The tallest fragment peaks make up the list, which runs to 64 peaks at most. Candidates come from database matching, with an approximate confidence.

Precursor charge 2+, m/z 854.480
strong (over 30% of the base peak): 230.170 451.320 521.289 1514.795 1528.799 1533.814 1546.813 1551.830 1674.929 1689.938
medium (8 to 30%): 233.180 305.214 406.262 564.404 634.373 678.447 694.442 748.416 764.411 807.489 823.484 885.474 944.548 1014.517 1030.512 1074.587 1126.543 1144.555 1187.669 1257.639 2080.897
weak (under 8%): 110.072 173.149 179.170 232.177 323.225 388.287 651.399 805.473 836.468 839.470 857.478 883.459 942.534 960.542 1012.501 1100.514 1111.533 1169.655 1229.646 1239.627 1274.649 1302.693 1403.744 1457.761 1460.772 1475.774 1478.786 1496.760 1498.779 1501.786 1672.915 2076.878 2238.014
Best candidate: (tmtpro)-TDLNH(ox)ENLK(tmtpro)
Est. probability: 0.30
Neutral mass: 1706.945 Da
Labelled peaks:
immonium H: 110.072
tag ion: 305.214
b1: 406.262
y1: 451.320
b2: 521.289
y2: 564.404
b3: 634.373
y3: 678.447
b4: 748.416
y4: 807.489
b5-H2O: 883.459
y5-H2O: 942.534
y5: 960.542
b6-H2O: 1012.501
b6: 1030.512
y6: 1074.587
b7-H2O: 1126.543
b7: 1144.555
y7-H2O: 1169.655
y7: 1187.669
a8: 1229.646
b8-H2O: 1239.627
b8: 1257.639
y8: 1302.693

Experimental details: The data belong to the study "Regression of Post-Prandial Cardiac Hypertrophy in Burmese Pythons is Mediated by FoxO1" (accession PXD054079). Organism(s): Python bivittatus. Protease for the digest: trypsin. For these measurements the instrument was Q Exactive HF-X. Where isotope peaks gave a fragment's charge, it was converted to its singly charged m/z.